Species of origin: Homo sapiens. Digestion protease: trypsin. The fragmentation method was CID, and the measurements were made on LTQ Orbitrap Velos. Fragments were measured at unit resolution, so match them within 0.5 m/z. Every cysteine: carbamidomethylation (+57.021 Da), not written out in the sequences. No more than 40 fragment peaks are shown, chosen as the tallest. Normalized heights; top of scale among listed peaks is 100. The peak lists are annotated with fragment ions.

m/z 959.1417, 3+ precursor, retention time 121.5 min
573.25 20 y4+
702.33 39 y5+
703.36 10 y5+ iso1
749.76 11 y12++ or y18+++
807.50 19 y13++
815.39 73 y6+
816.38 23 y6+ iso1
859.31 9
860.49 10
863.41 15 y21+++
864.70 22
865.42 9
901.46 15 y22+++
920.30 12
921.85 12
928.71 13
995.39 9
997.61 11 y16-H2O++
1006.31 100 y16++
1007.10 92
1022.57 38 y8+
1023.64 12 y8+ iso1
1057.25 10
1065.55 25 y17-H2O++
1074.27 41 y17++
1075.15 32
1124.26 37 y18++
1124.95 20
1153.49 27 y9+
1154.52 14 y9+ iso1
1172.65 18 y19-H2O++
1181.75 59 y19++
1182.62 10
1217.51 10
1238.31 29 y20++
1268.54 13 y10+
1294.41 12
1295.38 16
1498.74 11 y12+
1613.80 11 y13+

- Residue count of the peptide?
  Its length is 24 residues.

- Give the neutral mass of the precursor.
  2874.403 Da = 3 × (m/z − 1.00728).

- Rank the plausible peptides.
  SSILLDVK(+8.01)PWDDETDMAK(+8.01)LEECVR(+10.01) (confidence 99%)

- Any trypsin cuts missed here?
  No missed sites.

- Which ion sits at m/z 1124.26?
  At m/z 1124.26: y18++, corresponding to the last 18 residues (VKPWDDETDMAKLEECVR), charge 2+.